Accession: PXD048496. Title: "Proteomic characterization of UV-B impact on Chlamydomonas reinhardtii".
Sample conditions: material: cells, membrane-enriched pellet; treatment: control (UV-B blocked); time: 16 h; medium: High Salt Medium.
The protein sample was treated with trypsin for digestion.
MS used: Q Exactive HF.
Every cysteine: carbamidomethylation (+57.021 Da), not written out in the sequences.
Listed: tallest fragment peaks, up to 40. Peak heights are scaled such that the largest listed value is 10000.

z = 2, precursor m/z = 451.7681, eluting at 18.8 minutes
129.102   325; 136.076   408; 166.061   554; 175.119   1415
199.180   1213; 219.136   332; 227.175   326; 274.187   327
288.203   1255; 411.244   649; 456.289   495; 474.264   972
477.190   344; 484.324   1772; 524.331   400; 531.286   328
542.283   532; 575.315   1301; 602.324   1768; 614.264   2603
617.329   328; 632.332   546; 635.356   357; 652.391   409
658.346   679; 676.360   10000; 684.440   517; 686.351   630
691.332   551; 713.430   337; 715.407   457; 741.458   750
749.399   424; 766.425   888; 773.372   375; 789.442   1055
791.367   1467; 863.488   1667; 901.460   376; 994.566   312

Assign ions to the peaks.
175.119 y1
199.180 a2
227.175 b2
474.264 y4
575.315 y5
658.346 y6-H2O
676.360 y6
789.442 y7

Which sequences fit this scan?
LITTALDR, near certain, 99%